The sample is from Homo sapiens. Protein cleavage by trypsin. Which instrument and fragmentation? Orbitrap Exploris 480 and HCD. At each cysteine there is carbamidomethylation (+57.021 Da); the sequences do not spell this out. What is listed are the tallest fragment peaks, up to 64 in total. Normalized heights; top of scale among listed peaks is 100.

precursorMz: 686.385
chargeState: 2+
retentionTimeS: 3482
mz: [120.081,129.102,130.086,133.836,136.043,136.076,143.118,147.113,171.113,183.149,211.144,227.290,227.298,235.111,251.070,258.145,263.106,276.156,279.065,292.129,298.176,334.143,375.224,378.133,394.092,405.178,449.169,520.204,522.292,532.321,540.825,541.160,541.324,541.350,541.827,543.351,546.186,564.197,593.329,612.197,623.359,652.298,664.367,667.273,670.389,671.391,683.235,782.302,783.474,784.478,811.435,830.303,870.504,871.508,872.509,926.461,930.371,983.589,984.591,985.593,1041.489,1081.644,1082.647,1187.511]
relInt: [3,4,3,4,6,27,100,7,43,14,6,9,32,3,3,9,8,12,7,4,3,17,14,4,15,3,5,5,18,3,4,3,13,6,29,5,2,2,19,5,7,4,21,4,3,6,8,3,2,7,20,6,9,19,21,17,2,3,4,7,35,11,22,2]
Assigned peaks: [(541.35, "y5"), (670.39, "y6"), (783.47, "y7"), (870.50, "y8"), (983.59, "y9"), (540.83, "y10++"), (292.13, "b3"), (136.08, "imm(Y)")]
Top hit: GAYPLSIEPIGVR - 90%
Mods: none
Monoisotopic mass: 1370.7558 Da
Matched intensity: 8%
Source protein: Ceruloplasmin (CP, P00450)
Residues: 469-481
Organism: Homo sapiens
Measured neutral mass: 1370.755 Da
Order not fixed by the main ion series: G1-Y3, P9-R13